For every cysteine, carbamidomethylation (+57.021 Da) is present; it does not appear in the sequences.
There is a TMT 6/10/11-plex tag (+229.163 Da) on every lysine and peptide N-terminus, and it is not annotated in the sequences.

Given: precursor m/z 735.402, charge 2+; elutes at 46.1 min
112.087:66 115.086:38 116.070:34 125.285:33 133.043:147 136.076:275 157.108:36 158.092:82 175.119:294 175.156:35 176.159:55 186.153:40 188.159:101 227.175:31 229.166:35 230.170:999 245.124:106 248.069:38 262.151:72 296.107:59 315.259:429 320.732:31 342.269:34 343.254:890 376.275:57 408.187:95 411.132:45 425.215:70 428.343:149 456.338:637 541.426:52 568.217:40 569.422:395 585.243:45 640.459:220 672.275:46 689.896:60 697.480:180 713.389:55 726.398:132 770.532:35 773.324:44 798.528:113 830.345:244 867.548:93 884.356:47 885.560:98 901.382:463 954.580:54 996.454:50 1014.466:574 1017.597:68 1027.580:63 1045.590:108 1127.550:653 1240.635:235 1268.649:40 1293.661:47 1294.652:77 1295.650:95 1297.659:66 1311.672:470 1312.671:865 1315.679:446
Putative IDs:
- LIIAGTSCYSR (very strong)
Modifications: only the fixed ones
Bonds covered: 10 of 10
Species: Mus musculus
Stretches of unproven order: none
Assigned peaks: 112.087 (imm. R-NH3); 133.043 (imm. C(cam)); 136.076 (imm. Y); 157.108 (y(1)-H2O); 158.092 (y(1)-NH3); 175.119 (y(1)); 227.175 (internal-II); 230.170 (tag ion); 245.124 (y(2)-NH3); 248.069 (internal-SC); 262.151 (y(2)); 315.259 (a(1)); 343.254 (b(1)); 408.187 (y(3)-NH3); 411.132 (internal-SCY); 425.215 (y(3)); 428.343 (a(2)); 456.338 (b(2)); 541.426 (a(3)); 568.217 (y(4)-NH3); 569.422 (b(3)); 585.243 (y(4)); 640.459 (b(4)); 672.275 (y(5)); 697.480 (b(5)); 726.398 (parent-H2O^2); 770.532 (a(6)); 773.324 (y(6)); 798.528 (b(6)); 830.345 (y(7)); 867.548 (b(7)-H2O); 884.356 (y(8)-NH3); 885.560 (b(7)); 901.382 (y(8)); 996.454 (y(9)-H2O); 1014.466 (y(9)); 1017.597 (a(8)); 1027.580 (b(8)-H2O); 1045.590 (b(8)); 1127.550 (y(10))

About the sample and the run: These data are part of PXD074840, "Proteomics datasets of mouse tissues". Derived from Mus musculus. Tissue lysis in RIPA, acetone precipitation, trypsin digestion, TMT11plex labelling, ZIC-HILIC glycopeptide enrichment; Vanquish Neo nanoLC, Orbitrap Exploris 240, DDA stepped HCD. Sample conditions: strain: C57BL/6N; sex: male and female mixed in TMT set. The protease here was trypsin. For these measurements the instrument was Orbitrap Exploris 240 and fragmentation was done by HCD.